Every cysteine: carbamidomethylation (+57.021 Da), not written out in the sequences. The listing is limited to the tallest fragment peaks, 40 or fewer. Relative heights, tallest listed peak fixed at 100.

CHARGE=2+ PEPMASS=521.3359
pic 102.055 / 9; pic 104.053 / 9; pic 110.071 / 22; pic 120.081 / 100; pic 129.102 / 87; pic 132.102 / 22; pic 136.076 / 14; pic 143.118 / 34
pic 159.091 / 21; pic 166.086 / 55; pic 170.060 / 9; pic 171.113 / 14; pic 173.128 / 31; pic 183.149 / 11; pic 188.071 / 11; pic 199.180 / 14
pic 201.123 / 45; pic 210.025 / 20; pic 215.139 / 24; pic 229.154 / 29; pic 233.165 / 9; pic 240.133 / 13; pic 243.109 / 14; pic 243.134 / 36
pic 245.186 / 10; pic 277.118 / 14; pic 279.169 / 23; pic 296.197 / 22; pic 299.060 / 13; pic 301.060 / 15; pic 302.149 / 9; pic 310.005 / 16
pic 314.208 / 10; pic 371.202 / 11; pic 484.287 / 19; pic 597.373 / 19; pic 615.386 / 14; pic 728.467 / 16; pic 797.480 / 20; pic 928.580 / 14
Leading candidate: ISILNQKIL - 0.99
Modified residues: none; Chemical formula: C48H88N12O13; Theoretical neutral mass: 1040.6594 Da; Intensity explained: 26%; Bonds covered: 6 of 8; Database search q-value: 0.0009; Source protein: DmX-like protein 2 (DMXL2, Q8TDJ6); Position in protein: 1769-1777; Organism: Homo sapiens
Assigned peaks:
- 132.102: y1
- 173.128: a2
- 201.123: b2
- 245.186: y2
- 296.197: b3-H2O
- 314.208: b3
- 371.202: int NQK
- 484.287: int LNQK
- 615.386: y5
- 728.467: y6
- 797.480: b7
- 928.580: y8

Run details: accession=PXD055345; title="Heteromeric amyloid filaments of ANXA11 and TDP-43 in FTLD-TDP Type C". The sample was prepared from Homo sapiens. Sample details: material: prefrontal cortex, sarkosyl-insoluble filament extract; clinical group: FTLD-TDP type C; extract: sarkosyl-insoluble, chymotrypsin digest; fraction: 2. enzyme=chymotrypsin. Peptides were fragmented with HCD and the spectra were recorded on Q Exactive Plus.